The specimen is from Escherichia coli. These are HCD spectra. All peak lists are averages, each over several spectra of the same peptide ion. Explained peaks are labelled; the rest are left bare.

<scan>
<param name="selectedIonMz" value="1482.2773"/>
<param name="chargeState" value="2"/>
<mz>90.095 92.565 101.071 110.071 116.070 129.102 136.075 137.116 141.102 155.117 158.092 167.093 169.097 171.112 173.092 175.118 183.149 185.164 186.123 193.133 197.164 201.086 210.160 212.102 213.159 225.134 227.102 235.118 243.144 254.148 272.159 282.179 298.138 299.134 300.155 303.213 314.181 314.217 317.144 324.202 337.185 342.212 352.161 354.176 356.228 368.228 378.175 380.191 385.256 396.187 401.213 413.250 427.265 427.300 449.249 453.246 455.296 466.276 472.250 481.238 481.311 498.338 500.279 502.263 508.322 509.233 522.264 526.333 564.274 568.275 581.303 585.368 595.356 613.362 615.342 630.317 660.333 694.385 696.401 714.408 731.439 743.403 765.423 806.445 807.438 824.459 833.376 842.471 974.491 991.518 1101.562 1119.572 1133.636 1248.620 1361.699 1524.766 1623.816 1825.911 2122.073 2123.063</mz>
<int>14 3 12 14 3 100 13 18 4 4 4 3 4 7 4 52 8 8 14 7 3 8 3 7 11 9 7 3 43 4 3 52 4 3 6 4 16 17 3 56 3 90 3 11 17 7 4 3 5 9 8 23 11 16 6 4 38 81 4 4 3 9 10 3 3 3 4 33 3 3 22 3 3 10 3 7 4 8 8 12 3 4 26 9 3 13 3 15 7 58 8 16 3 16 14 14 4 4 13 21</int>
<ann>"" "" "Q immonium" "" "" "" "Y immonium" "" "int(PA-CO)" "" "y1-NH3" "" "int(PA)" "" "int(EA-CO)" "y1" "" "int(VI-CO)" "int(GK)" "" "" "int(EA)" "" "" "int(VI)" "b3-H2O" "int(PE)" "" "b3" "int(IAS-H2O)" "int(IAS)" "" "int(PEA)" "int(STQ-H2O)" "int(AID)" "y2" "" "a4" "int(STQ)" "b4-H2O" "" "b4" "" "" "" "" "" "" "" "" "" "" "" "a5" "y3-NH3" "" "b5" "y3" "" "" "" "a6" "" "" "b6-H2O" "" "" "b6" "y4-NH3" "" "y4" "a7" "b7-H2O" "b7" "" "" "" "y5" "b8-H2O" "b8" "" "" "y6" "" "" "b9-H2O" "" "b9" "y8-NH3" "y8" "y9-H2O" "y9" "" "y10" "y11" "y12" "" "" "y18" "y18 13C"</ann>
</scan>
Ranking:
#1 GGKVIASTQPAQTTVYLEQPEAIDYKR (confidence 99%)
Modifications: none
Molecular formula: C131H211N35O43
Monoisotopic mass: 2962.5400 Da
Explained intensity: 66%